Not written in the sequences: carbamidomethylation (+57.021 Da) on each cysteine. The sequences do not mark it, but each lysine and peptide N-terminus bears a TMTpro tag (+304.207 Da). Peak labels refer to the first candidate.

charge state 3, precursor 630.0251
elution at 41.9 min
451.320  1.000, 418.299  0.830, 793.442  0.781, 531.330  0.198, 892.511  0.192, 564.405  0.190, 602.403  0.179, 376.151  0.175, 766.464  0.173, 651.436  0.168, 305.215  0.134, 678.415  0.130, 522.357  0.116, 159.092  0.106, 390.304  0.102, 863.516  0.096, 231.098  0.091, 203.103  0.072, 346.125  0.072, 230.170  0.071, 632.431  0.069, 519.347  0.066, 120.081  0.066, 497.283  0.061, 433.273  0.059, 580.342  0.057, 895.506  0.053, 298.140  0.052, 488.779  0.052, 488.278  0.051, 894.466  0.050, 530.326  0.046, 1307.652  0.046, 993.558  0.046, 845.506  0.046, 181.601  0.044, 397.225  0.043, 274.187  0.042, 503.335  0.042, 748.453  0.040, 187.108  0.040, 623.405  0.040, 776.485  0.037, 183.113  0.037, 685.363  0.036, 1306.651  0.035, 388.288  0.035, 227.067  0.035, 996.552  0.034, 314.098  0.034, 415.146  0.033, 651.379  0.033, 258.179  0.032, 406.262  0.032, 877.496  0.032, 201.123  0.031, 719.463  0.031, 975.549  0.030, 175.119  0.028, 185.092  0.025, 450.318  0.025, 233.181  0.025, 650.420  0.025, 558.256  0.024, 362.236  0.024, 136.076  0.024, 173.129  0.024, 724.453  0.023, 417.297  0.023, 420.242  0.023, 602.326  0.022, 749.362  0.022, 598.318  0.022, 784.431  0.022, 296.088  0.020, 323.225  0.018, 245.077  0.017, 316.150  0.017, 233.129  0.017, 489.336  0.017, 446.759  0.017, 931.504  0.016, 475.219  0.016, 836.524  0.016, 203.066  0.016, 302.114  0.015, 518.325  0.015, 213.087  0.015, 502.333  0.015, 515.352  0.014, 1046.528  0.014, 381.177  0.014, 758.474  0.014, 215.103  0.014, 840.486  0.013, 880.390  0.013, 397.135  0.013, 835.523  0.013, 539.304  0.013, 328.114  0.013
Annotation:
  451.320 y1+ +K
  564.405 y2+ +I
  651.436 y3+ +S
  766.464 y4+ +D
  895.506 y5+ +E
  996.552 y6+ +T
  418.299 b1+ +L
  515.352 b2+ +P
  678.415 b3+ +Y
  793.442 b4+ +D
  892.511 b5+ +V
  993.558 b6+ +T
  748.453 y4-H2O+
  877.496 y5-H2O+
  539.304 y7-H2O++
  975.549 b6-H2O+
  1306.651 b9-H2O+
  390.304 a1+
  650.420 a3+
  173.129 VT-CO internal
  183.113 VT-H2O internal
  187.108 DV-CO internal
  201.123 VT internal
  203.066 DS internal
  203.103 TE-CO internal
  213.087 TE-H2O internal
  215.103 DV internal
  227.067 ED-H2O internal
  231.098 TE internal
  245.077 ED internal
  298.140 DVT-H2O internal
  316.150 DVT internal
  328.114 TED-H2O internal
  346.125 TED internal
  376.151 PYD internal
  475.219 PYDV internal
  136.076 immonium Y
  305.215 cleaved tag
  1307.652 b9-H2O+ 13C
Putative IDs:
- LPYDVTEDSIK: 99%
Calculated monoisotopic mass: 1887.0486 Da; Share of listed intensity explained: 66%; Source protein: Eukaryotic translation initiation factor 4B (Eif4b, Q8BGD9); Taxon: Mus musculus; Peptide ends: one end was not made by the enzyme

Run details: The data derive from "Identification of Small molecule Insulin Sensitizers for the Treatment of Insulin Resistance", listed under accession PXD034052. The sample derives from Mus musculus. Sample details: multiplex: pooled TMTpro-16plex channels of mixed experimental conditions. Proteolysis was carried out with trypsin. Spectra from Orbitrap Eclipse, fragmentation method HCD.